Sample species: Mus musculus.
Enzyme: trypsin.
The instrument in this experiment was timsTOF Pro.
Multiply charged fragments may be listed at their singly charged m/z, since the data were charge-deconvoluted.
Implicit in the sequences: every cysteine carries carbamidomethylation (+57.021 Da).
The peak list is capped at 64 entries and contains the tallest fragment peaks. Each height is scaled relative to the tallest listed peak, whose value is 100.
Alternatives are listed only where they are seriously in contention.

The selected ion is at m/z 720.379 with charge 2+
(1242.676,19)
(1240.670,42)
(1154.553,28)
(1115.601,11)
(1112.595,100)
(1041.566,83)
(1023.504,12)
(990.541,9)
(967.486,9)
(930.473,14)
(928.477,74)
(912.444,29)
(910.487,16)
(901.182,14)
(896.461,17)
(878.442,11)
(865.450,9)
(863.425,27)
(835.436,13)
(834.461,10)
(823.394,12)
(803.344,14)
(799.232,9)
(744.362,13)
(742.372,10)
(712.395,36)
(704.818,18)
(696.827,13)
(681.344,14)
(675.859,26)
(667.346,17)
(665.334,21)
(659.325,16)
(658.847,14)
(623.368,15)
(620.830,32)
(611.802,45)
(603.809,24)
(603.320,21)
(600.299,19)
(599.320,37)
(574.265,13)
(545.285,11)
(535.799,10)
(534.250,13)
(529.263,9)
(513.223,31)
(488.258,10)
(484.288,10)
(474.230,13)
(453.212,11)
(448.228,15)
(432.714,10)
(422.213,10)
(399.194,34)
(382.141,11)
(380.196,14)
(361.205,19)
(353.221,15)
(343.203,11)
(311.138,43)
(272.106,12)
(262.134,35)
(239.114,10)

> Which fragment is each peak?
361.205 → y3
712.395 → y6
928.477 → y8
1041.566 → y9
1112.595 → y10
1240.670 → y11
620.830 → y11^2+
399.194 → b4
599.320 → b6
343.203 → y3-H2O
675.859 → y12-H2O^2+
311.138 → b3-NH3
380.196 → internal-ELH
453.212 → internal-HTVD

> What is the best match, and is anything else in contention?
AQQALSELHTVDK
Confidence: 99%
Next best: none in contention